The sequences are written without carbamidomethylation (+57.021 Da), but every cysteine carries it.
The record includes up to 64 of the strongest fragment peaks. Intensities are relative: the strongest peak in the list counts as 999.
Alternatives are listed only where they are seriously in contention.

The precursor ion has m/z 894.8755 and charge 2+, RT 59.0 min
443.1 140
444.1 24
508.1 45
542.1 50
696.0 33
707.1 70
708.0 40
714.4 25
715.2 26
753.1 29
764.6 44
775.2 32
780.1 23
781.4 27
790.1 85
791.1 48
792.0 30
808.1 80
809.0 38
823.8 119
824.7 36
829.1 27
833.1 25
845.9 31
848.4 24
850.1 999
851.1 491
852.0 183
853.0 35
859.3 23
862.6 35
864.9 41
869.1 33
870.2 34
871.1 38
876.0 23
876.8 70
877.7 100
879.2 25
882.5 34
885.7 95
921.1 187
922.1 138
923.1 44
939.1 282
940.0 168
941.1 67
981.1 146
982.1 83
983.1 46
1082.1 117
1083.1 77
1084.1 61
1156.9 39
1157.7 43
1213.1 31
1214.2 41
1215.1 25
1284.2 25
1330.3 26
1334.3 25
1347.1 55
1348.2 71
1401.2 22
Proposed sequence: LFEDAMTMPGGMGEM(ox)R
Certainty: 75%
Not ruled out: LFEDAMTMPGGM(ox)GEMR (20%)
Fragment annotation (top candidate): y8 850.1; y8 13C 851.1; b8 939.1; b8-H2O 921.1; b8 13C 940.0; y9 981.1; b8-H2O 13C 922.1; y10 1082.1; prec-H2O++ 885.7; b7-H2O 790.1; y9 13C 982.1; b7 808.1; y10 13C 1083.1; b6 707.1; y4 508.1; y14++ 764.6; b6 13C 708.0; b7 13C 809.0; y6 696.0; y7 753.1; y8-NH3 833.1; y12 1284.2; a7 780.1

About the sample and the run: The proteins underwent trypsin digestion. These are CID spectra. Low-resolution MS/MS; allow 0.5 m/z on fragment masses.